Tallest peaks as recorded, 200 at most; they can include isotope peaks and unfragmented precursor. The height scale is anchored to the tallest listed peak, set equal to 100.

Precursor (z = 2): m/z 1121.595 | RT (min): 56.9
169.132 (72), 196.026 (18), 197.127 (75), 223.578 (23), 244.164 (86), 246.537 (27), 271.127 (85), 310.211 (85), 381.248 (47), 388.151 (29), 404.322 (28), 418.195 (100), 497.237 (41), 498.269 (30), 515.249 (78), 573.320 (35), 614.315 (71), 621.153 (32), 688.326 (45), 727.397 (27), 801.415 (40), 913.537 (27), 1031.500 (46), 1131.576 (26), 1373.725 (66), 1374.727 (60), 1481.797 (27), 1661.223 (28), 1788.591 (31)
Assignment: [+42.0106]-LDFPVLAAPAVTFGDITEVPK
How sure: low
Runners-up: n/a
Precursor neutral mass: 2241.175 Da
Fragment assignments: 244.164 = y(2) | 573.320 = y(5) | 1373.725 = y(13) | 271.127 = b(2) | 418.195 = b(3) | 515.249 = b(4) | 614.315 = b(5) | 727.397 = b(6) | 497.237 = b(4)-H2O | 169.132 = internal PV-CO | 197.127 = internal PV | 310.211 = internal PVL | 381.248 = internal PVLA | 1374.727 = y(13) M+1

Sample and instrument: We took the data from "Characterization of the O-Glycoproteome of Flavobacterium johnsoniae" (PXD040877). Biological source: Flavobacterium johnsoniae UW101. The proteins had been digested by trypsin. The peptides were measured on Orbitrap Fusion Lumos.